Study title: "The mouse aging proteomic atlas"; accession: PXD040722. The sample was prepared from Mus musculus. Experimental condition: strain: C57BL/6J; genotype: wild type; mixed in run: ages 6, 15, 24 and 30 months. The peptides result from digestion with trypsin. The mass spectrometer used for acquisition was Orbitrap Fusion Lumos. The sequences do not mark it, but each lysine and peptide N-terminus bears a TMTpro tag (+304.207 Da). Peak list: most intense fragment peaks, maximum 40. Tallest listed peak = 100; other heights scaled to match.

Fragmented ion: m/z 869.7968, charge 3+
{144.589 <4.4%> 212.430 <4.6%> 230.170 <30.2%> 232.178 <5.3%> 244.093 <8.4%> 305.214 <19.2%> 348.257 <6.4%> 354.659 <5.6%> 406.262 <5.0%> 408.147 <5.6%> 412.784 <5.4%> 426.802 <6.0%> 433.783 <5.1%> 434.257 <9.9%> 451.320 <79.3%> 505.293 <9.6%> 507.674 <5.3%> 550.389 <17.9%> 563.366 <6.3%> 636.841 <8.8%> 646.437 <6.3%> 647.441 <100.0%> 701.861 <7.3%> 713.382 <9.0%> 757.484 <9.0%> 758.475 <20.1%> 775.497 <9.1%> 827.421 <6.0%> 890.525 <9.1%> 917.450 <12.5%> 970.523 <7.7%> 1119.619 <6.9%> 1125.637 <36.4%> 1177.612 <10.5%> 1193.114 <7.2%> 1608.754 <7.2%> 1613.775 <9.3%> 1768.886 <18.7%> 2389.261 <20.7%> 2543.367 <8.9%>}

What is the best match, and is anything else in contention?
EKGSDM(ox)ESTQDQPVK [confident]

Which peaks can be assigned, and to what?
244.09 is internal QD, 305.21 is intact tag, 406.26 is a1+, 433.78 is b2++, 434.26 is b1+, 451.32 is y1+, 550.39 is y2+, 636.84 is b6++, 647.44 is y3+, 757.48 is y4-H2O+, 758.48 is y4-NH3+, 775.50 is y4+, 890.53 is y5+, 1125.64 is b5+, 1768.89 is b11-CH4SO+

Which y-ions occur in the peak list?
y1, y2, y3, y4 and y5.